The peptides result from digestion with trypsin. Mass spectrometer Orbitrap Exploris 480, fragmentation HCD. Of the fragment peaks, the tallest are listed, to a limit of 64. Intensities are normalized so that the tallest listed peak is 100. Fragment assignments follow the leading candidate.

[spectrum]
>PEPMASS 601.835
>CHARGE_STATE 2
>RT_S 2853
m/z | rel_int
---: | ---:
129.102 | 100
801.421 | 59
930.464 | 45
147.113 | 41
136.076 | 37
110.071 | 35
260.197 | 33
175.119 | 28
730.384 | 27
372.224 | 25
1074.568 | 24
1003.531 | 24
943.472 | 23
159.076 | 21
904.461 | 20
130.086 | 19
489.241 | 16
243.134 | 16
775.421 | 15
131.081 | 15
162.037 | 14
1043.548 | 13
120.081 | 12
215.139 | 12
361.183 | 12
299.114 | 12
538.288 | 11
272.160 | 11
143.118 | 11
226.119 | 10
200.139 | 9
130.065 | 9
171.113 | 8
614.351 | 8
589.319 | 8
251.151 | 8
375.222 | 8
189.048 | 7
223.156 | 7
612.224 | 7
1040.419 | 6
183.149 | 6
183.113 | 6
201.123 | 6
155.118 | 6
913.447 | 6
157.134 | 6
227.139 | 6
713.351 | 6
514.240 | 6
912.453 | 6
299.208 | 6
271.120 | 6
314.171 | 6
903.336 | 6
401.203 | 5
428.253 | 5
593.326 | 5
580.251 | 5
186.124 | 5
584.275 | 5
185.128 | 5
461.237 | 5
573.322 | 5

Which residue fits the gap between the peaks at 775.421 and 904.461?
Gap: 129.040 | Match: glutamate (E) | Residue mass: 129.043

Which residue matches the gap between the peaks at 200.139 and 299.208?
Delta = 99.069; match: valine (V) (residue mass 99.068).

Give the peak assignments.
y1-H2O 129.102, y1-NH3 130.086, y1 147.113, b2-NH3 183.113, b2 200.139, y2 260.197, b3 299.208, int(VVD) 314.171, y3 375.222, int(SVVD) 401.203, b4 428.253, y5 589.319, prec-NH3++ 593.326, b6 614.351, y7 775.421, y8 904.461, b9 943.472, y9 1003.531, y10 1074.568

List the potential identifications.
KAVESVVDDIK (prob. 99%)

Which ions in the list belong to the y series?
y1, y2, y3, y5, y7, y8, y9 and y10.

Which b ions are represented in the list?
b2, b3, b4, b6 and b9.